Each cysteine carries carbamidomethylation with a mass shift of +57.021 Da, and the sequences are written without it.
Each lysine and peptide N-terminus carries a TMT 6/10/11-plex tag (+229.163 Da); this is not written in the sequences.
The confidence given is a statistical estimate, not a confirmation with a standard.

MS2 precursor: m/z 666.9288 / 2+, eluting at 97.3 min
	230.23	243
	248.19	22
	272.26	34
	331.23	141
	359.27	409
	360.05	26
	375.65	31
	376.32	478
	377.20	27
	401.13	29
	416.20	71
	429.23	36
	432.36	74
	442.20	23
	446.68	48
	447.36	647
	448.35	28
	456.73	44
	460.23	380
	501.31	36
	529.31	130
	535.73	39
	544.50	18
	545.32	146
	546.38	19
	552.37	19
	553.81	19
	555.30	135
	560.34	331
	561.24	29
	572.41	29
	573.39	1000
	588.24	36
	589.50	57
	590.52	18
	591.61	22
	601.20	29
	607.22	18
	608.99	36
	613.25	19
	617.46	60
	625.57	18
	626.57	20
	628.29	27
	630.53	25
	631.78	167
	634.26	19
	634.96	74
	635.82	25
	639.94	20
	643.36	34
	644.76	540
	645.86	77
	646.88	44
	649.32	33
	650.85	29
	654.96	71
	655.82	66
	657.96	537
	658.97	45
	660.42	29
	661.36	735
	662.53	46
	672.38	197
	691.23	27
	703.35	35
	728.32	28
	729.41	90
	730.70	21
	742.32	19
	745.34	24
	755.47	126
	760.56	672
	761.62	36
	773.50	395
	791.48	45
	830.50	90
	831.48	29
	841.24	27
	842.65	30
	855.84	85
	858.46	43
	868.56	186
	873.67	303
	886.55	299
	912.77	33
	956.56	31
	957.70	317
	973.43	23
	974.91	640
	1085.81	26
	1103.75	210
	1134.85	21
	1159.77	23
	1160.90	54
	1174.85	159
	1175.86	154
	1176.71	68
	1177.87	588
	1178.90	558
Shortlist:
#1 ETLVTLAK, 99%
Modified residues: only the fixed ones
Theoretical neutral mass: 1331.8430 Da
Matched intensity: 57%
Backbone bonds with an ion: 7 of 7
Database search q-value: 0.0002
Organism: Paratrimastix pyriformis
Measured neutral mass: 1331.843 Da
Residues the ladder does not order: none
Identified fragments: b3 (573.39) | y4 (661.36) | y5 (760.56) | y2 (447.36) | parent-H2O^2 (657.96) | y1 (376.32) | b1 (359.27) | b5 (773.50) | b2 (460.23) | y3 (560.34) | b7 (957.70) | y6 (873.67) | b6 (886.55) | b4 (672.38) | b6-H2O (868.56) | a3 (545.32) | a1 (331.23) | b3-H2O (555.30) | b5-H2O (755.47) | a2 (432.36) | y4 iso1 (662.53) | y5 iso1 (761.62) | y3 iso1 (561.24) | y2 iso1 (448.35) | y1 iso1 (377.20) | b2-H2O (442.20)

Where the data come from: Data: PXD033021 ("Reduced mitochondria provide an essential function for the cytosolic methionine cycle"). The analysed material came from Paratrimastix pyriformis. Recorded for this sample: material: cells; tmt channels: differential centrifugation subcellular fractions (LOPIT). Peptides were generated by digestion with trypsin. Setup: Orbitrap Fusion, CID. MS2 resolution: low (0.5 m/z tolerance).